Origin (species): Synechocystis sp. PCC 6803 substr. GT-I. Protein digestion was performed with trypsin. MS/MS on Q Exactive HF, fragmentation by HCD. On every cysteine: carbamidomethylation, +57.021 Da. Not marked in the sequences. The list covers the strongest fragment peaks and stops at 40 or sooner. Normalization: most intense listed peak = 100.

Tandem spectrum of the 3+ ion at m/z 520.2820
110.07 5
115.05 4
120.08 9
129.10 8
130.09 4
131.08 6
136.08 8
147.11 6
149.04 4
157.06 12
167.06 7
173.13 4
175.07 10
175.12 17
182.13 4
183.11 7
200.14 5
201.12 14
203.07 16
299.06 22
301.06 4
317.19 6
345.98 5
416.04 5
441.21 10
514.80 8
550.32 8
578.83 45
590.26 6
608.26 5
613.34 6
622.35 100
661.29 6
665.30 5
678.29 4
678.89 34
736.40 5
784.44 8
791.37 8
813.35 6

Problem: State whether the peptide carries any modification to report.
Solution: Nope.

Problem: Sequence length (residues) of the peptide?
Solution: It has 15 residues.

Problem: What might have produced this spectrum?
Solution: SDLSGANLSGVNLRR
Posterior probability: 99%

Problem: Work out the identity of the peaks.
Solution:
| m/z | ion |
|---|---|
| 173.13 | int(LS-CO) |
| 175.07 | a2 |
| 175.12 | y1 |
| 183.11 | int(LS-H2O) |
| 201.12 | int(LS) |
| 203.07 | b2 |
| 514.80 | y9(2+) |
| 550.32 | y10(2+) |
| 578.83 | y11(2+) |
| 622.35 | y12(2+) |
| 678.89 | y13(2+) |
| 736.40 | y14(2+) |
| 784.44 | y7-NH3 |